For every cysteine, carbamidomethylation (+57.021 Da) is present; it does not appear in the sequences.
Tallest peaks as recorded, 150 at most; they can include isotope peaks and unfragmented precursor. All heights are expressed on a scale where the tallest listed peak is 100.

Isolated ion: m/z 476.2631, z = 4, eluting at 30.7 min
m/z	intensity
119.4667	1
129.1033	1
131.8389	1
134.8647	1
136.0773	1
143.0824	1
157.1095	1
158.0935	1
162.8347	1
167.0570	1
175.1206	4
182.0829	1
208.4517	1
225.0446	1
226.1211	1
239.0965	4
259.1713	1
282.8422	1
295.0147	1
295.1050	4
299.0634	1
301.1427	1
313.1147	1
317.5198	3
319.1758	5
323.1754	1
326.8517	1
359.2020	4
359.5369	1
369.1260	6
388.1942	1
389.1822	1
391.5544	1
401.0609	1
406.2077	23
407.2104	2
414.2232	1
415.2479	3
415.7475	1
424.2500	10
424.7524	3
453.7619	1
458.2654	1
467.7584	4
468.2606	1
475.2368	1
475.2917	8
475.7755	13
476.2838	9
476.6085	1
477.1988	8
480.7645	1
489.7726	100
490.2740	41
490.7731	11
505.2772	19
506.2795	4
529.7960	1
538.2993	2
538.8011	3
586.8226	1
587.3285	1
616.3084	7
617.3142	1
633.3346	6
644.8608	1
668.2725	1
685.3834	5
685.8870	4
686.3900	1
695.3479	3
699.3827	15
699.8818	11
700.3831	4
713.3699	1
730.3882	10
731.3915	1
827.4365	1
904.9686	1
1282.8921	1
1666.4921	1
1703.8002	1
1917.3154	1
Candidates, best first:
1) RPAPARPTMPPPQVSGSR	99%
Modified residues: none | Elemental formula: C81H136N28O23S | Calculated monoisotopic mass: 1901.0054 Da | Share of listed intensity explained: 76% | Backbone bonds with an ion: 9 of 17 | Source protein: SH3 domain-binding protein 1 (SH3BP1, Q9Y3L3) | Order taken from the database: R1-T8, G16-S17
Identified fragments: 157.1095 (y1-H2O+), 158.0935 (y1-NH3+), 175.1206 (y1+), 226.1211 (internal PQ), 319.1758 (y3+), 323.1754 (internal PPQ), 326.8517 (b9+++), 359.2020 (b10+++), 359.5369 (b10+++ isotope), 388.1942 (y4-H2O+), 389.1822 (y4-NH3+), 391.5544 (b11+++), 406.2077 (y4+), 407.2104 (y4+ isotope), 414.2232 (y8++), 415.2479 (b8-H2O++), 415.7475 (b8-H2O++ isotope), 424.2500 (b8++), 424.7524 (b8++ isotope), 480.7645 (b9-H2O++), 489.7726 (b9++), 490.2740 (b9++ isotope), 490.7731 (b9++ 2nd isotope), 505.2772 (y5+), 506.2795 (y5+ isotope), 538.2993 (b10++), 538.8011 (b10++ isotope), 586.8226 (b11++), 587.3285 (b11++ isotope), 616.3084 (y6-NH3+), 617.3142 (y6-NH3+ isotope), 633.3346 (y6+), 699.3827 (b13++), 699.8818 (b13++ isotope), 700.3831 (b13++ 2nd isotope), 713.3699 (y7-NH3+), 730.3882 (y7+), 731.3915 (y7+ isotope), 827.4365 (y8+)

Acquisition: The sample analysed here came from Homo sapiens. Proteins were proteolysed with trypsin. Note that fragmentation was by HCD.